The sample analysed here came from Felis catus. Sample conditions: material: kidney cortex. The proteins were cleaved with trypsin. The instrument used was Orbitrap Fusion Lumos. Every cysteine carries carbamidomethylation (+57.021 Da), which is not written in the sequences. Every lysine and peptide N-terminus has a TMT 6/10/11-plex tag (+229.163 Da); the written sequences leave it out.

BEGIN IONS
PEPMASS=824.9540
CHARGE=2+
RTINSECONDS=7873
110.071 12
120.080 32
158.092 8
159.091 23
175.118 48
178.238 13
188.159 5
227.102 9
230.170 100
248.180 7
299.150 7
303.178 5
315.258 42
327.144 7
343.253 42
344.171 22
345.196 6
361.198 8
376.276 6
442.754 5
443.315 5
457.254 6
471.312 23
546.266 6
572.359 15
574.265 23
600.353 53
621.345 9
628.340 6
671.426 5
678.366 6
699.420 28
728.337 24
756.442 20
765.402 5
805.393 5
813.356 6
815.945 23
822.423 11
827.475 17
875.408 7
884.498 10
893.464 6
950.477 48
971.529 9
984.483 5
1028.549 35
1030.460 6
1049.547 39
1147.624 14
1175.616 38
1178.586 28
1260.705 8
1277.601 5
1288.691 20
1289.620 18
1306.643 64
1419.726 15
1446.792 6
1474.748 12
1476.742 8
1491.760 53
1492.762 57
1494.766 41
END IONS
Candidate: IQEVGAGSGFLWR - high, 99%
PTMs: only the fixed ones | Formula: C73[13C]4H118N19[15N]O20 | Theoretical neutral mass: 1647.8936 Da | Precursor mass error: -0.1 ppm | Intensity explained: 71% | Cleavages seen: 12 of 12 | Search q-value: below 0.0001 | Protein match: Long-chain-fatty-acid--CoA ligase ACSBG1 (ACSBG1, A0ABI7Z3X1) | Protein positions: 454-466 | Measured neutral mass: 1647.893 Da | Residues the ladder does not order: none
Matched peaks: 230.170: intact tag, 1306.643: y12, 600.353: b3, 175.118: y1, 950.477: y9, 315.258: a1, 343.253: b1, 1049.547: y10, 1175.616: b10, 1028.549: b9, 120.080: immonium F, 699.420: b4, 1178.586: y11, 815.945: p-H2O++, 471.312: b2, 159.091: immonium W, 344.171: y2-NH3, 756.442: b5, 1288.691: b11, 1289.620: y12-NH3, 827.475: b6, 572.359: a3, 1147.624: a10, 822.423: y7, 884.498: b7, 621.345: y4, 971.529: b8, 361.198: y2, 1260.705: a11, 158.092: y1-NH3, 678.366: y5, 457.254: y3-NH3, 893.464: y8, 805.393: y7-NH3, 443.315: a2, 671.426: a4, 765.402: y6